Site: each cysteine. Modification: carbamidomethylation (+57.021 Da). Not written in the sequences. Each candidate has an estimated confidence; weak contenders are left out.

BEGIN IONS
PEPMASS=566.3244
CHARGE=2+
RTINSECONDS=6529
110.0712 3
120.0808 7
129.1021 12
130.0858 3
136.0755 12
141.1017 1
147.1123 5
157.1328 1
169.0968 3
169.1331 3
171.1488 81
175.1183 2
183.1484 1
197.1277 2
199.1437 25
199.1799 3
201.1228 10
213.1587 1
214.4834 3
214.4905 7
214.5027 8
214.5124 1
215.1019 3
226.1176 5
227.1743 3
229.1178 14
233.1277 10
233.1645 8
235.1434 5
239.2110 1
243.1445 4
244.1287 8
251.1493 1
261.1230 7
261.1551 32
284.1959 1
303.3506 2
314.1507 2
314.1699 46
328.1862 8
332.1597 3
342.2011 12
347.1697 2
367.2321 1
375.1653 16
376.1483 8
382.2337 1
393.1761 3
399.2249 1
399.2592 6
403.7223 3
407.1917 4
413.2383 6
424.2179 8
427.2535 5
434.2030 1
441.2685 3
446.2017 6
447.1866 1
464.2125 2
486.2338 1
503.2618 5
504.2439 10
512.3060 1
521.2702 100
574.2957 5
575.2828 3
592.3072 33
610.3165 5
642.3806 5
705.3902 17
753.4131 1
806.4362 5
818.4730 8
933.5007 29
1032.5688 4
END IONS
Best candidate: VVDLLAPYNK [0.99]
Molecular formula: C53H86N12O15
Calculated monoisotopic mass: 1130.6336 Da
Explained intensity: 84%
Cleavages seen: 9 of 9
Observed mass: 1130.634 Da
Order not shown by the fragments: none
Peak labels: y1-H2O (129.1021), y1-NH3 (130.0858), immonium Y (136.0755), internal AP-CO (141.1017), y1 (147.1123), internal AP (169.0968), a2 (171.1488), b2 (199.1437), internal LL-CO (199.1799), internal DL-CO (201.1228), internal VD (215.1019), internal LL (227.1743), internal DL (229.1178), internal PY-CO (233.1277), y2-H2O (243.1445), y2-NH3 (244.1287), internal PY (261.1230), y2 (261.1551), b3 (314.1699), internal VDL (328.1862), internal APY (332.1597), internal DLL (342.2011), internal PYN (375.1653), a4 (399.2592), y3-NH3 (407.1917), internal DLLA (413.2383), y3 (424.2179), b4 (427.2535), internal VDLL (441.2685), internal APYN (446.2017), y4-H2O (503.2618), y4-NH3 (504.2439), y4 (521.2702), y5-NH3 (575.2828), y5 (592.3072), y6 (705.3902), y7 (818.4730), y8 (933.5007), y9 (1032.5688)

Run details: Sample details: organism: microbial mat metagenome (Epsilon- and Gammaproteobacteria); material: filamentous microbial biofilm; setting: shallow-water marine gas vent, about 3 m depth; extract: total protein, Laemmli buffer and urea, in-gel trypsin digest; method: label-free nanoLC-MS/MS, C18, Q Exactive HF, data-dependent acquisition. The peptides come from proteins digested with trypsin.